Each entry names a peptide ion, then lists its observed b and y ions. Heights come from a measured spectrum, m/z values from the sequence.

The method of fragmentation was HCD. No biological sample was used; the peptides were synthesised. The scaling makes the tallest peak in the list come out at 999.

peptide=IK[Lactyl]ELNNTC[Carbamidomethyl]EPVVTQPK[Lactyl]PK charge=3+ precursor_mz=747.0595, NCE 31
m/z 147.113 intensiteit 62 "y1"
m/z 244.166 intensiteit 355 "y2"
m/z 278.671 intensiteit 2 "b4 2+"
m/z 314.207 intensiteit 271 "b2"
m/z 335.200 intensiteit 14 "y5 2+"
m/z 335.692 intensiteit 41 "b5 2+"
m/z 385.724 intensiteit 6 "y6 2+"
m/z 392.714 intensiteit 149 "b6 2+"
m/z 443.250 intensiteit 864 "b3"
m/z 484.792 intensiteit 7 "y8 2+"
m/z 533.319 intensiteit 366 "y9 2+"
m/z 541.334 intensiteit 991 "y4"
m/z 556.334 intensiteit 199 "b4"
m/z 669.393 intensiteit 177 "y5"
m/z 670.377 intensiteit 289 "b5"
m/z 770.441 intensiteit 542 "y6"
m/z 784.420 intensiteit 185 "b6"
m/z 842.422 intensiteit 3 "y14 2+"
m/z 849.922 intensiteit 17 "b14 2+"
m/z 869.509 intensiteit 571 "y7"
m/z 885.468 intensiteit 81 "b7"
m/z 898.964 intensiteit 11 "y15 2+"
m/z 968.578 intensiteit 184 "y8"
m/z 1065.630 intensiteit 999 "y9"
m/z 1194.673 intensiteit 108 "y10"
m/z 1370.662 intensiteit 3 "b11"
m/z 1469.730 intensiteit 4 "b12"

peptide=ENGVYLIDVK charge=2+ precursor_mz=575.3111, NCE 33
m/z 147.113 intensiteit 195 "y1"
m/z 244.093 intensiteit 78 "b2"
m/z 246.181 intensiteit 497 "y2"
m/z 301.114 intensiteit 145 "b3"
m/z 361.208 intensiteit 363 "y3"
m/z 375.723 intensiteit 18 "y6 2+"
m/z 400.183 intensiteit 16 "b4"
m/z 474.292 intensiteit 331 "y4"
m/z 563.246 intensiteit 10 "b5"
m/z 587.376 intensiteit 392 "y5"
m/z 676.330 intensiteit 5 "b6"
m/z 750.440 intensiteit 999 "y6"
m/z 789.414 intensiteit 2 "b7"
m/z 849.508 intensiteit 68 "y7"
m/z 906.529 intensiteit 212 "y8"
m/z 1020.572 intensiteit 21 "y9"

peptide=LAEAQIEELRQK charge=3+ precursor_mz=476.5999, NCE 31
m/z 147.113 intensiteit 226 "y1"
m/z 185.128 intensiteit 529 "b2"
m/z 216.140 intensiteit 10 "y3 2+"
m/z 272.682 intensiteit 23 "y4 2+"
m/z 275.171 intensiteit 77 "y2"
m/z 314.171 intensiteit 115 "b3"
m/z 385.208 intensiteit 62 "b4"
m/z 401.725 intensiteit 40 "y6 2+"
m/z 431.272 intensiteit 220 "y3"
m/z 458.267 intensiteit 292 "y7 2+"
m/z 522.296 intensiteit 267 "y8 2+"
m/z 544.357 intensiteit 164 "y4"
m/z 557.814 intensiteit 659 "y9 2+"
m/z 577.314 intensiteit 30 "b10 2+"
m/z 622.336 intensiteit 672 "y10 2+"
m/z 626.351 intensiteit 7 "b6"
m/z 657.854 intensiteit 999 "y11 2+"
m/z 673.399 intensiteit 271 "y5"
m/z 802.442 intensiteit 689 "y6"
m/z 884.436 intensiteit 11 "b8"
m/z 915.526 intensiteit 440 "y7"
m/z 1043.584 intensiteit 86 "y8"
m/z 1114.621 intensiteit 27 "y9"

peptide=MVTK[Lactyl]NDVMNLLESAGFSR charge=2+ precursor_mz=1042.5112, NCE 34
m/z 175.119 intensiteit 267 "y1"
m/z 231.116 intensiteit 280 "b2"
m/z 262.151 intensiteit 180 "y2"
m/z 332.164 intensiteit 103 "b3"
m/z 409.219 intensiteit 50 "y3"
m/z 466.241 intensiteit 280 "y4"
m/z 537.278 intensiteit 204 "y5"
m/z 624.310 intensiteit 616 "y6"
m/z 646.323 intensiteit 62 "b5"
m/z 753.353 intensiteit 490 "y7"
m/z 761.350 intensiteit 135 "b6"
m/z 866.437 intensiteit 620 "y8"
m/z 979.521 intensiteit 348 "y9"
m/z 1093.564 intensiteit 679 "y10"
m/z 1224.604 intensiteit 999 "y11"
m/z 1323.673 intensiteit 414 "y12"
m/z 1438.699 intensiteit 383 "y13"
m/z 1552.742 intensiteit 629 "y14"
m/z 1752.859 intensiteit 119 "y15"
m/z 1853.906 intensiteit 86 "y16"

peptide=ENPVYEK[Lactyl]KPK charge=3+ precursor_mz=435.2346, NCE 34
m/z 147.113 intensiteit 251 "y1"
m/z 244.093 intensiteit 95 "b2"
m/z 244.166 intensiteit 624 "y2"
m/z 286.692 intensiteit 103 "y4 2+"
m/z 351.213 intensiteit 26 "y5 2+"
m/z 372.261 intensiteit 233 "y3"
m/z 432.745 intensiteit 340 "y6 2+"
m/z 482.279 intensiteit 67 "y7 2+"
m/z 530.805 intensiteit 232 "y8 2+"
m/z 572.377 intensiteit 313 "y4"
m/z 701.419 intensiteit 403 "y5"
m/z 864.483 intensiteit 999 "y6"
m/z 963.551 intensiteit 270 "y7"

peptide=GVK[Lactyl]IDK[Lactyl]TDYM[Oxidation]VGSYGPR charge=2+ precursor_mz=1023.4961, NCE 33
m/z 157.097 intensiteit 66 "b2"
m/z 175.119 intensiteit 66 "y1"
m/z 272.172 intensiteit 67 "y2"
m/z 329.193 intensiteit 169 "y3"
m/z 357.213 intensiteit 999 "b3"
m/z 470.297 intensiteit 47 "b4"
m/z 492.257 intensiteit 91 "y4"
m/z 579.289 intensiteit 80 "y5"
m/z 585.324 intensiteit 31 "b5"
m/z 636.310 intensiteit 342 "y6"
m/z 735.378 intensiteit 165 "y7"
m/z 785.440 intensiteit 29 "b6"
m/z 882.414 intensiteit 87 "y8"
m/z 1045.477 intensiteit 144 "y9"
m/z 1160.504 intensiteit 204 "y10"
m/z 1164.578 intensiteit 12 "b9"
m/z 1261.552 intensiteit 320 "y11"
m/z 1461.668 intensiteit 142 "y12"
m/z 1576.695 intensiteit 301 "y13"
m/z 1689.779 intensiteit 121 "y14"

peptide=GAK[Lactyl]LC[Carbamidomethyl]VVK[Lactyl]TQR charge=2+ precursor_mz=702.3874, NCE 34
m/z 129.066 intensiteit 62 "b2"
m/z 175.119 intensiteit 324 "y1"
m/z 303.178 intensiteit 92 "y2"
m/z 329.182 intensiteit 999 "b3"
m/z 404.225 intensiteit 235 "y3"
m/z 442.266 intensiteit 72 "b4"
m/z 602.297 intensiteit 25 "b5"
m/z 604.341 intensiteit 280 "y4"
m/z 802.478 intensiteit 358 "y6"

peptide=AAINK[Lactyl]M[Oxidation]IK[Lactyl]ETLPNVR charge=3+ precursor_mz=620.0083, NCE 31
m/z 143.081 intensiteit 108 "b2"
m/z 175.119 intensiteit 439 "y1"
m/z 243.145 intensiteit 140 "y4 2+"
m/z 256.166 intensiteit 98 "b3"
m/z 274.187 intensiteit 46 "y2"
m/z 285.666 intensiteit 10 "b5 2+"
m/z 359.184 intensiteit 99 "b6 2+"
m/z 370.208 intensiteit 50 "b4"
m/z 388.230 intensiteit 110 "y3"
m/z 485.283 intensiteit 999 "y4"
m/z 514.790 intensiteit 26 "y8 2+"
m/z 570.325 intensiteit 76 "b5"
m/z 571.332 intensiteit 72 "y9 2+"
m/z 580.305 intensiteit 35 "b9 2+"
m/z 598.367 intensiteit 154 "y5"
m/z 687.371 intensiteit 4 "b11 2+"
m/z 699.415 intensiteit 398 "y6"
m/z 717.360 intensiteit 229 "b6"
m/z 828.457 intensiteit 412 "y7"
m/z 830.444 intensiteit 285 "b7"
m/z 858.472 intensiteit 30 "y13 2+"
m/z 1028.573 intensiteit 62 "y8"
m/z 1141.658 intensiteit 14 "y9"
m/z 1288.693 intensiteit 5 "y10"

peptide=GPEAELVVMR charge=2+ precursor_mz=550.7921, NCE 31
m/z 155.081 intensiteit 999 "b2"
m/z 175.119 intensiteit 614 "y1"
m/z 284.124 intensiteit 358 "b3"
m/z 306.159 intensiteit 90 "y2"
m/z 355.161 intensiteit 32 "b4"
m/z 405.228 intensiteit 401 "y3"
m/z 409.234 intensiteit 4 "y7 2+"
m/z 484.204 intensiteit 57 "b5"
m/z 504.296 intensiteit 265 "y4"
m/z 522.281 intensiteit 19 "y9 2+"
m/z 597.288 intensiteit 36 "b6"
m/z 617.380 intensiteit 418 "y5"
m/z 746.423 intensiteit 650 "y6"
m/z 795.425 intensiteit 13 "b8"
m/z 817.460 intensiteit 615 "y7"
m/z 946.503 intensiteit 422 "y8"